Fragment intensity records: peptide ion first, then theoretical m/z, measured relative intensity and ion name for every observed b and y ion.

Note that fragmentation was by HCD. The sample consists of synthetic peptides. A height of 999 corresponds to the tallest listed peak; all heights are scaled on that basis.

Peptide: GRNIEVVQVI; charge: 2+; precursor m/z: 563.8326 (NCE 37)
132.102;180 [y1] 214.130;30 [b2] 231.170;180 [y2] 285.653;40 [b5(2+)] 328.173;40 [b3] 335.188;80 [b6(2+)]
384.722;20 [b7(2+)] 441.257;50 [b4] 570.299;629 [b5] 669.368;999 [b6] 768.436;599 [b7] 896.495;819 [b8]
995.563;40 [b9]

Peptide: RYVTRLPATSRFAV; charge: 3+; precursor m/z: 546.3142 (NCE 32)
118.086;140 [y1] 189.123;130 [y2] 320.172;30 [b2] 338.698;999 [b5(2+)] 395.240;210 [b6(2+)] 419.240;170 [b3]
424.735;340 [y8(2+)] 479.285;90 [b8(2+)] 481.277;50 [y9(2+)] 492.293;40 [y4] 520.288;90 [b4] 529.809;180 [b9(2+)]
559.327;80 [y10(2+)] 573.325;90 [b10(2+)] 579.325;100 [y5] 609.851;100 [y11(2+)] 651.375;40 [b11(2+)] 659.385;619 [y12(2+)]
680.373;290 [y6] 740.917;609 [y13(2+)] 751.410;210 [y7] 848.462;649 [y8] 961.547;190 [y9]

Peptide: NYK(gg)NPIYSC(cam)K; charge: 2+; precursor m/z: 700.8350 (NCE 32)
147.113;80 [y1] 278.114;50 [b2] 307.143;160 [y2] 394.175;380 [y3] 520.251;370 [b3] 557.239;420 [y4]
562.282;100 [y8(2+)] 634.294;80 [b4] 643.814;170 [y9(2+)] 670.323;70 [y5] 767.376;999 [y6] 844.431;30 [b6]
881.419;699 [y7] 1007.495;50 [b7] 1123.556;330 [y8]

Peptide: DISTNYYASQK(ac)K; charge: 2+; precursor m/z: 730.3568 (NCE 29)
147.113;160 [y1] 229.118;430 [b2] 316.150;140 [b3] 317.218;360 [y2] 445.277;50 [y3] 532.309;639 [y4]
603.346;709 [y5] 694.304;140 [b6] 766.409;999 [y6] 929.473;579 [y7] 1043.516;480 [y8] 1144.563;230 [y9]
1231.595;649 [y10]

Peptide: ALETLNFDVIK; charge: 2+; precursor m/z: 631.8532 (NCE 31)
147.113;400 [y1] 185.128;999 [b2] 260.197;330 [y2] 314.171;200 [b3] 359.265;200 [y3] 415.219;140 [b4]
474.292;220 [y4] 528.303;20 [b5] 621.361;300 [y5] 642.346;50 [b6] 735.404;719 [y6] 789.414;20 [b7]
848.488;440 [y7] 904.441;30 [b8] 949.535;679 [y8] 1078.578;639 [y9]

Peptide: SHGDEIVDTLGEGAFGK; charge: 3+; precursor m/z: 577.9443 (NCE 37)
147.113;140 [y1] 204.134;410 [y2] 225.098;370 [b2] 240.134;20 [y5(2+)] 282.120;60 [b3] 320.140;10 [b6(2+)]
351.203;519 [y3] 369.674;30 [b7(2+)] 397.147;170 [b4] 422.240;110 [y4] 427.188;20 [b8(2+)] 477.712;40 [b9(2+)]
479.261;360 [y5] 526.189;729 [b5] 547.280;20 [y11(2+)] 608.304;140 [y6] 639.273;989 [b6] 665.325;999 [y7]
738.342;230 [b7] 778.409;150 [y8] 853.369;210 [b8] 879.457;60 [y9] 954.416;100 [b9] 994.484;70 [y10]